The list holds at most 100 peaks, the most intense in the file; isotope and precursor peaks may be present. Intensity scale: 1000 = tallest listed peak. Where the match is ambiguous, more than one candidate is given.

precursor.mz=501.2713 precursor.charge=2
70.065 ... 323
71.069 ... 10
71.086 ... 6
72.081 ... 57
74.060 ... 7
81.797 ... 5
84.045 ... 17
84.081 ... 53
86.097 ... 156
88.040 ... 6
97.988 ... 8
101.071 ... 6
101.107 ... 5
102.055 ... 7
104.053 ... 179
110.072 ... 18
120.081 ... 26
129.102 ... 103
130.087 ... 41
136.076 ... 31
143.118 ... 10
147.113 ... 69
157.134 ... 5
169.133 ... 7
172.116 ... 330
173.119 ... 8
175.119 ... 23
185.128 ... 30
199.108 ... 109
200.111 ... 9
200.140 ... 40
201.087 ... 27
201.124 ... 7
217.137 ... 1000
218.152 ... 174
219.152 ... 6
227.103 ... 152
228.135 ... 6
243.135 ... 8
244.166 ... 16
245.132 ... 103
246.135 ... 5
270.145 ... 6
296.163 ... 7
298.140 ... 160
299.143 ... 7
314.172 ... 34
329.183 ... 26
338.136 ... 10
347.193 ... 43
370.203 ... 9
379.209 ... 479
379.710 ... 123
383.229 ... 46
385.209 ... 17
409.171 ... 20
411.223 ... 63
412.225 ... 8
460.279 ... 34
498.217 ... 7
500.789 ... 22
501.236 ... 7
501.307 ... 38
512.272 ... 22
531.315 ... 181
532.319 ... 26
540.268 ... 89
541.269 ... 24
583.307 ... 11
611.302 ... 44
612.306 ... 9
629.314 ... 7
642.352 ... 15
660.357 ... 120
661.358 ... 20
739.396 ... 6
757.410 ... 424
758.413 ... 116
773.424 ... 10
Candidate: MIPEALEAK [near certain]
Mods: none
Precursor mass error: +1.7 ppm
Share of listed intensity explained: 86%
From protein: Glutamate decarboxylase 1 (unc-25, G5EDB7)
Observed mass: 1000.528 Da
Residues whose order the peaks leave open: M1-I2
Labelled peaks: {"70.07": "immonium P", "71.07": "immonium P 13C", "84.05": "immonium E-H2O", "84.08": "immonium K-NH3", "86.10": "immonium L/I", "101.11": "immonium K", "102.06": "immonium E", "104.05": "immonium M", "129.10": "y1-H2O", "130.09": "y1-NH3", "147.11": "y1", "157.13": "internal AL-CO", "185.13": "internal AL", "199.11": "internal PE-CO", "200.11": "internal PE-CO 13C", "200.14": "y2-H2O", "201.09": "internal EA", "201.12": "y2-NH3", "217.14": "a2", "218.15": "y2", "227.10": "internal PE", "243.14": "internal LE", "245.13": "b2", "246.14": "b2 13C", "296.16": "internal EAL-H2O", "298.14": "internal PEA", "299.14": "internal PEA 13C", "314.17": "internal EAL", "329.18": "y3-H2O", "347.19": "y3", "370.20": "y7-H2O 2+", "379.21": "y7 2+", "379.71": "y7 2+ 13C", "385.21": "internal ALEA", "411.22": "internal IPEA", "412.23": "internal IPEA 13C", "460.28": "y4", "531.32": "y5", "532.32": "y5 13C", "540.27": "internal PEALE", "541.27": "internal PEALE 13C", "611.30": "internal PEALEA", "612.31": "internal PEALEA 13C", "642.35": "y6-H2O", "660.36": "y6", "661.36": "y6 13C", "739.40": "y7-H2O", "757.41": "y7", "758.41": "y7 13C"}

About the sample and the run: The sample was obtained from Caenorhabditis elegans. Sample details: material: whole animals, neuronal proteins labelled by TurboID; genotype: pan-neuronal pkc-1(A160E) gain of function; pan-neuronal TurboID; time: young adult; extract: streptavidin-enriched proteins, total peptides. Enzymatic digestion was performed using trypsin. The spectra come from Q Exactive HF, and fragmentation was by HCD.